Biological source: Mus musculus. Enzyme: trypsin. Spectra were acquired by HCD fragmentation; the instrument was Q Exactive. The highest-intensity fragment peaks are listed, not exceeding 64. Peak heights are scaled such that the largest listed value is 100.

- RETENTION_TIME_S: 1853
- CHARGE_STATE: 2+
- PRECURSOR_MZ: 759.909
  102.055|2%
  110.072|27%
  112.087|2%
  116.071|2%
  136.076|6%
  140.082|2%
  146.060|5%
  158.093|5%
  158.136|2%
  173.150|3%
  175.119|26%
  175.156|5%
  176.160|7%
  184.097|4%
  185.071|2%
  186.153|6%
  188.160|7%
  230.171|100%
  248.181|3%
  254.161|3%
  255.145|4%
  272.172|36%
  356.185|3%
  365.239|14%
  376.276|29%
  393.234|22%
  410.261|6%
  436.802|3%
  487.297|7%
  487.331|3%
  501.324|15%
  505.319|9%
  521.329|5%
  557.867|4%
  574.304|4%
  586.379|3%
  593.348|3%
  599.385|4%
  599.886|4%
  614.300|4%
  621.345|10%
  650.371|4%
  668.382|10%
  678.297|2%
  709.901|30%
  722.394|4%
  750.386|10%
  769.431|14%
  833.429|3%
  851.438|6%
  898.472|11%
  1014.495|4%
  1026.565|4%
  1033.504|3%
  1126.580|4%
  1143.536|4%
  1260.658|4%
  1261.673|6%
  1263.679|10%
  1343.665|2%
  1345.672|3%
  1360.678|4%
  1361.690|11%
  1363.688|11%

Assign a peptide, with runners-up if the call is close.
{"(tmt)-YK(succ)ETYEK(tmt)": "90%"}

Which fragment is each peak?
376.276 y1+ | 505.319 y2+ | 668.382 y3+ | 769.431 y4+ | 898.472 y5+ | 1126.580 y6+ | 393.234 b1+ | 621.345 b2+ | 750.386 b3+ | 851.438 b4+ | 1014.495 b5+ | 1143.536 b6+ | 650.371 y3-H2O+ | 833.429 b4-H2O+ | 365.239 a1+ | 593.348 a2+ | 722.394 a3+ | 102.055 imm. E | 136.076 imm. Y | 230.171 cleaved tag

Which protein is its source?
Nebulin (Neb, A0A571BF58), residues 5219 to 5225.